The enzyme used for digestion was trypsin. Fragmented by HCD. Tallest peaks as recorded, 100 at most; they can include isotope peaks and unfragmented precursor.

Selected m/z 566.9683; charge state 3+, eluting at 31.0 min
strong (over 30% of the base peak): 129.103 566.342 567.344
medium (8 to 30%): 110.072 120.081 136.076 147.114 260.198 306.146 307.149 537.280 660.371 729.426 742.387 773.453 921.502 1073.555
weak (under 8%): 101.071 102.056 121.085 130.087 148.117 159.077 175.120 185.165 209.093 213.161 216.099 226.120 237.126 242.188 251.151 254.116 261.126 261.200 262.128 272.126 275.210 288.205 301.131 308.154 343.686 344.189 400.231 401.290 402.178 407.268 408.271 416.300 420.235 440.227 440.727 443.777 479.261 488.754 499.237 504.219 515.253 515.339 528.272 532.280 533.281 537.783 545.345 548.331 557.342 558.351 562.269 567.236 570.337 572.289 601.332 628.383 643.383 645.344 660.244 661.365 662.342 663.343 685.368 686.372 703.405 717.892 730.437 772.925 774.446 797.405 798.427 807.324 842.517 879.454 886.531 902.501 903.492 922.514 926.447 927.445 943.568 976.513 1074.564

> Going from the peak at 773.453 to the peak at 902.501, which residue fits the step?
The separation is 129.048, consistent with glutamate (E) at residue mass 129.043.

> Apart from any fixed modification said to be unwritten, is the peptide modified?
The answer is no.

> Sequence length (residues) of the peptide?
14 residues long.

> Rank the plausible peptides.
  TYHLGPQEIDEIRK	0.98

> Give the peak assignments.
101.071 = imm Q | 102.056 = imm E | 110.072 = imm H | 129.103 = y1-H2O | 130.087 = y1-NH3 | 136.076 = imm Y | 147.114 = y1 | 148.117 = y1 isotope | 237.126 = a2 | 402.178 = b3 | 416.300 = y3 | 545.345 = y4 | 572.289 = b5 | 660.371 = y5 | 717.892 = y12^2 | 773.453 = y6 | 797.405 = b7 | 902.501 = y7 | 926.447 = b8 | 927.445 = b8 isotope

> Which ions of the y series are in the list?
y1, y3, y4, y5, y6, y7 and y12.

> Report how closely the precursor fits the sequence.
Since the calculated m/z is 566.9652, the error works out to +5.5 ppm.

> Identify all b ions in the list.
b3, b5, b7 and b8.